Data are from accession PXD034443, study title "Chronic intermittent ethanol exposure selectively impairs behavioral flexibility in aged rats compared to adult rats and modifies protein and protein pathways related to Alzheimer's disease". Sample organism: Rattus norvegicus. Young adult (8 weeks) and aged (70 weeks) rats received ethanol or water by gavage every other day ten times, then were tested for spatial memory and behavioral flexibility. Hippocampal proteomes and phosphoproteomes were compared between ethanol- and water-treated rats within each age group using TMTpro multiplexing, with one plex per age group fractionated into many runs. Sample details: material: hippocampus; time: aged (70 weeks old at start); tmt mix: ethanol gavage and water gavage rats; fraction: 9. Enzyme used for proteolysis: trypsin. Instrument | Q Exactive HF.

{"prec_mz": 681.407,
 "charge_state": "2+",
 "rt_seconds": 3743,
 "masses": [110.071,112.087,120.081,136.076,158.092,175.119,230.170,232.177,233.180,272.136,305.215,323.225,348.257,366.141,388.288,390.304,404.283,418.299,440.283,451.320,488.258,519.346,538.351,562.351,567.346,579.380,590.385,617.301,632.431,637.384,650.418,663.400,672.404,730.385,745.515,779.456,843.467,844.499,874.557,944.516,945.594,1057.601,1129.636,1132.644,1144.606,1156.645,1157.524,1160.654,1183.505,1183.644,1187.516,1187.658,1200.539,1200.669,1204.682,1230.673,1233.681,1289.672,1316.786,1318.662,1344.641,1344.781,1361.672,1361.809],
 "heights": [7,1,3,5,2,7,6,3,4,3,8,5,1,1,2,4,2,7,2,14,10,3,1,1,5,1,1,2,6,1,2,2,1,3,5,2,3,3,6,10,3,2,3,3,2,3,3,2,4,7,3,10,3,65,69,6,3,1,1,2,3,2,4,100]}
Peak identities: Imm-R-NH3 112.087; y(1)-NH3 158.092; y(1) 175.119; y(2)-NH3 272.136; cleaved tag 305.215; a(1) 390.304; b(1) 418.299; y(4) 488.258; b(2) 519.346; y(5) 617.301; b(3) 632.431; p-H2O^2 672.404; y(6) 730.385; b(4) 745.515; y(7) 843.467; b(5) 874.557; y(8) 944.516; b(6) 945.594; p 1361.809
Sequences that fit:
* [+304.2071]-ITLLEAQNR | 0.99
Formula: C53[13C]7H105N15[15N]2O18
Theoretical neutral mass: 1360.7999 Da
Cleavages seen: 7 of 8
Source protein: Golgin B1 (Golgb1, G3V6A8)
Protein positions: 507-515
Organism: Rattus norvegicus
Order not fixed by the main ion series: Q7-N8